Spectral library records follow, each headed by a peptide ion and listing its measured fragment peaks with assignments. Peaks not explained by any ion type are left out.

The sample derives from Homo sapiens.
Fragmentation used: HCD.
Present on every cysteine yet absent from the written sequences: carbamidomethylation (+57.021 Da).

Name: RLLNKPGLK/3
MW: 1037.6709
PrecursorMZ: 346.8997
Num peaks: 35
112.09 6 immonium R-NH3
127.09 6 b2-NH3++
129.10 100 y1-H2O
130.09 28 y1-NH3
147.11 29 y1
155.08 57 PG internal
207.64 34 y4++
242.20 25 a2
243.15 2 NK internal
253.17 13 b2-NH3
260.20 18 y2
268.17 39 PGL internal
270.19 54 b2
304.21 5 b5-H2O++
304.70 12 b5-NH3++
317.22 34 y3
341.22 11 precursor-NH3+++
353.23 6 b6-NH3++
355.28 56 a3
361.74 2 b6++
365.27 6 b3-H2O
366.25 4 b3-NH3
381.74 6 b7-NH3++
383.28 71 b3
396.26 14 y4-H2O
414.27 100 y4
438.28 2 b8-NH3++
446.79 6 b8++
469.33 16 a4
480.30 13 b4-NH3
497.32 59 b4
542.37 2 y5
608.39 13 b5-NH3
625.42 35 b5
656.41 2 y6
Reliability: 99%